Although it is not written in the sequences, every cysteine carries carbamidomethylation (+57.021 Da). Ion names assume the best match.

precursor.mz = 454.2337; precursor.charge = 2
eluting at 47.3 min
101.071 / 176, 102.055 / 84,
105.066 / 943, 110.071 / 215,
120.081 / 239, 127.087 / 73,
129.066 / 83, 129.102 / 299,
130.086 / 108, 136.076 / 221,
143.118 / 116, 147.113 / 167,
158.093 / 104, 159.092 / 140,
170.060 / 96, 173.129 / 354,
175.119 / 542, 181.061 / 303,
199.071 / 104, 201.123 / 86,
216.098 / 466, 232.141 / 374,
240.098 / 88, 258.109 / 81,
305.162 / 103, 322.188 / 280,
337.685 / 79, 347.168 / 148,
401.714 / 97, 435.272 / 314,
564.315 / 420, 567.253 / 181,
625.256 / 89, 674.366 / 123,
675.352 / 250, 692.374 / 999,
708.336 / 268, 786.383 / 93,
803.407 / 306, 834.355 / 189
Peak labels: 692.374 [y5]; 175.119 [y1]; 216.098 [b2]; 564.315 [y4]; 435.272 [y3]; 803.407 [y6-NH3]; 322.188 [y2]; 675.352 [y5-NH3]; 120.081 [Imm-F]; 101.071 [Imm-Q]; 674.366 [y5-H2O]; 158.093 [y1-NH3]; 199.071 [b2-NH3]; 305.162 [y2-NH3]; 401.714 [y6-H2O(2+)]; 240.098 [internal-QE-H2O]; 102.055 [Imm-E]; 258.109 [internal-QE]; 337.685 [y5-H2O(2+)]
Peptide: SQQELFR (99%)
Formula: C39H62N12O13 | Explained intensity: 52% | Bond coverage: 5 of 6

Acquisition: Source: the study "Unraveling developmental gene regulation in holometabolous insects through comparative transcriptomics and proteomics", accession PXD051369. The biological source of the sample is Bombyx mori. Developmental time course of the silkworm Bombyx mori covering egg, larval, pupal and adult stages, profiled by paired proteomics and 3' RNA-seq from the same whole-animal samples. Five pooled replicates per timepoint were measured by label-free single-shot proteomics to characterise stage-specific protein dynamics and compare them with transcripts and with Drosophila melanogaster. Recorded for this sample: material: whole animal; time: egg, freshly laid (white); stage: egg. Digested with trypsin. Measured on Orbitrap Exploris 480 (HCD).